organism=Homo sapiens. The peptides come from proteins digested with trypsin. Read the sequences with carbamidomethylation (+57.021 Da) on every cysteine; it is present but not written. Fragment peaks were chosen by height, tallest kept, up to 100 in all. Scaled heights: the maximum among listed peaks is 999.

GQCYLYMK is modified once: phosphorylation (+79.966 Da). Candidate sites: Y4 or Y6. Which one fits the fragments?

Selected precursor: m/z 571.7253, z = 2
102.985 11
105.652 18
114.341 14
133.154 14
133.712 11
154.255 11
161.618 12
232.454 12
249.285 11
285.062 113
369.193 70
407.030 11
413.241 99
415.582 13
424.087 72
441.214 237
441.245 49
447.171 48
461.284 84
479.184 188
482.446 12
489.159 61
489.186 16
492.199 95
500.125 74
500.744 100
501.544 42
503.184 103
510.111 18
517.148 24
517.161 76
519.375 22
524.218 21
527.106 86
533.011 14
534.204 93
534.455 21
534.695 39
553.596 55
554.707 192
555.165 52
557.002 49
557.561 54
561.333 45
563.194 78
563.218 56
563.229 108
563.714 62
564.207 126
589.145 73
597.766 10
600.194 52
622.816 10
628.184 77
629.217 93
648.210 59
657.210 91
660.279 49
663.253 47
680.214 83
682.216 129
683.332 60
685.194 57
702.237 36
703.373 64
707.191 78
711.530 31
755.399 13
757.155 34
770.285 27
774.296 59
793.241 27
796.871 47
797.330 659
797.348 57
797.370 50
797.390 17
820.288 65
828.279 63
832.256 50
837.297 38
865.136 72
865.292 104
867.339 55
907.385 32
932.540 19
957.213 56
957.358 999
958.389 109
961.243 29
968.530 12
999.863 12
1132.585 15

The fragment evidence, y3 at 441.214 and b4 at 589.145, agrees with Y4 but not with Y6. The site is Y4, that is, GQCY[Phospho]LYMK.

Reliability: very likely
Explained peaks: 957.358 y6 | 797.330 y5 | 441.214 y3 | 479.184 y6^2 | 865.292 b6 | 680.214 CY[Phospho]LY internal | 589.145 b4 | 534.695 y7-17^2 | 837.297 a6 | 517.148 CY[Phospho]L internal